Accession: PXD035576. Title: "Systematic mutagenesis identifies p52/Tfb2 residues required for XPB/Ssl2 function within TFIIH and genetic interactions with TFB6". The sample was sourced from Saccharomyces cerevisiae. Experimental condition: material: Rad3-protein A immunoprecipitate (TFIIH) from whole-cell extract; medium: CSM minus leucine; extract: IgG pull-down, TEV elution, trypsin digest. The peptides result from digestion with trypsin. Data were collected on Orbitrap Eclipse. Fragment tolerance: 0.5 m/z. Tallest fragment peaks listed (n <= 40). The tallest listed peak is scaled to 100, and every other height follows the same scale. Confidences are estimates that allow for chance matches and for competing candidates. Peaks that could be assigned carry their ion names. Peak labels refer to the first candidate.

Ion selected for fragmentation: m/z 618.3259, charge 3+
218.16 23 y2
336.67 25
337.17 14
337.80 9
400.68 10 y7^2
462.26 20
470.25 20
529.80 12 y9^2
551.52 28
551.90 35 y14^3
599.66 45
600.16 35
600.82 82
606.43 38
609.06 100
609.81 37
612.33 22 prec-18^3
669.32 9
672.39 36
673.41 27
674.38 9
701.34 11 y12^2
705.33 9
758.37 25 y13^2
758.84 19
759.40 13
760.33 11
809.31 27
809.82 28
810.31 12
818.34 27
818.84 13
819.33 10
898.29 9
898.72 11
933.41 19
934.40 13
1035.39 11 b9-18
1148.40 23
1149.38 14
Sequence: EAHNLTEEEIKVLEAK (very likely, 90%)
Monoisotopic mass: 1851.9578 Da
Protein's organism: Saccharomyces cerevisiae
Precursor neutral mass: 1851.956 Da